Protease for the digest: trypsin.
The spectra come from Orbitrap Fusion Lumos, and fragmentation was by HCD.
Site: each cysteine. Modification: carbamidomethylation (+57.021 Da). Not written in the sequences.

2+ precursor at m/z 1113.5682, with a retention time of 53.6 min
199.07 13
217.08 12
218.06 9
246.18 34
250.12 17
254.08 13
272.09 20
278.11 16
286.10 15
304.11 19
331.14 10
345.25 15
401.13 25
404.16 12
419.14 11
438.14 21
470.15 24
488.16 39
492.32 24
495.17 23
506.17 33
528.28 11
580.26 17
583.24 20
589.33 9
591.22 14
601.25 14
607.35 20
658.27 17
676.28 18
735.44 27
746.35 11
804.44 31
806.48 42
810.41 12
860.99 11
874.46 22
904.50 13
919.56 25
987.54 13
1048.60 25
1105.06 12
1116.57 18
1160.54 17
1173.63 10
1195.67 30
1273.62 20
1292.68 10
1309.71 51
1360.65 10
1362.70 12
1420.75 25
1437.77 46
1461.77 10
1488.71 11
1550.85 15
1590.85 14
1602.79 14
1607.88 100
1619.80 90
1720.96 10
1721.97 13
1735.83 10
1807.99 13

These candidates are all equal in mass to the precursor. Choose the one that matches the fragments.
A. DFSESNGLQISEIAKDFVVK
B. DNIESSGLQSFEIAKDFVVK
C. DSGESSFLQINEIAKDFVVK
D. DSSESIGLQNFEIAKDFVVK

D, which is DSSESIGLQNFEIAKDFVVK. Matched b and y ions: 10 for A, 11 for B, 10 for C and 23 for D.

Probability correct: 99%
What each peak is: y(2) at 246.18; y(3) at 345.25; y(4) at 492.32; y(5) at 607.35; y(6) at 735.44; y(7) at 806.48; y(8) at 919.56; y(9) at 1048.60; y(10) at 1195.67; y(11) at 1309.71; y(12) at 1437.77; y(13) at 1550.85; y(14) at 1607.88; y(14)++ at 804.44; y(15) at 1720.96; y(15)++ at 860.99; y(16) at 1807.99; y(16)++ at 904.50; b(4) at 419.14; b(5) at 506.17; b(7) at 676.28; b(15) at 1619.80; b(15)++ at 810.41; y(5)-H2O at 589.33; y(11)-NH3 at 1292.68; y(12)-NH3 at 1420.75; y(14)-NH3 at 1590.85; b(3)-H2O at 272.09; b(4)-H2O at 401.13; b(5)-H2O at 488.16; b(6)-H2O at 601.25; b(7)-H2O at 658.27; precursor-NH3++ at 1105.06; int SE-H2O at 199.07; int SE at 217.08; int SSE-H2O at 286.10; int SSE at 304.11; y(15) isotope at 1721.97